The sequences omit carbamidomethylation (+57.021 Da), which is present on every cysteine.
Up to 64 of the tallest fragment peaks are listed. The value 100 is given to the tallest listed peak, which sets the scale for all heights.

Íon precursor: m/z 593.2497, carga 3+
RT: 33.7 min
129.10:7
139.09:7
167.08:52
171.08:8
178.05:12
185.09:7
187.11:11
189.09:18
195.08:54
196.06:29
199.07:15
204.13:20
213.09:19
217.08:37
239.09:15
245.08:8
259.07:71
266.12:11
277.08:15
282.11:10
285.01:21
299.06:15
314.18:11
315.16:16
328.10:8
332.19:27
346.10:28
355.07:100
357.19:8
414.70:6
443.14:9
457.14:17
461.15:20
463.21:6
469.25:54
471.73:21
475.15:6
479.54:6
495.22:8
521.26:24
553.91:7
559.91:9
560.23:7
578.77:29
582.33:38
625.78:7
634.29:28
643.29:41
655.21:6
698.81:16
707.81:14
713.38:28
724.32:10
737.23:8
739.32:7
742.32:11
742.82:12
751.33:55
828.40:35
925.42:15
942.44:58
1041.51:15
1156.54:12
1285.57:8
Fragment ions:
mz,ion
204.13,y2 +GK
332.19,y3 +Q
469.25,y4 +H
582.33,y5 +L
713.38,y6 +M
357.19,y6++
828.40,y7 +D
414.70,y7++
942.44,y8 +N
471.73,y8++
1041.51,y9 +V
521.26,y9++
1156.54,y10 +D
578.77,y10++
1285.57,y11 +E
643.29,y11++
707.81,y12++ +E
751.33,y13++ +S
277.08,b2 +EM[+15.9949]
737.23,b6
129.10,y1-H2O
187.11,y2-NH3
314.18,y3-H2O
315.16,y3-NH3
925.42,y8-NH3
463.21,y8-NH3++
634.29,y11-H2O++
698.81,y12-H2O++
742.32,y13-H2O++
742.82,y13-NH3++
213.09,b2-CH4SO
259.07,b2-H2O
346.10,b3-H2O
475.15,b4-H2O
189.09,internal-SE-CO
199.07,internal-SE-H2O
217.08,internal-SE
245.08,internal-ED
266.12,internal-HQ
461.15,internal-SEED
Proposed sequence: EM[+15.9949]SEEDVNDMLHQGK
Estimated probability: 99%
Alternatives: none found
PTMs: oxidation on M2 | Molecular formula: C70H112N20O30S2 | Calculated monoisotopic mass: 1776.7295 Da | Error: -1.2 ppm | Intensity explained: 67% | Backbone bonds with an ion: 12 of 14 | Organism: Homo sapiens | Order taken from the database: E1-M2, G14-K15

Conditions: Source organism: Homo sapiens. Protein digestion was performed with trypsin. The fragments were produced by HCD.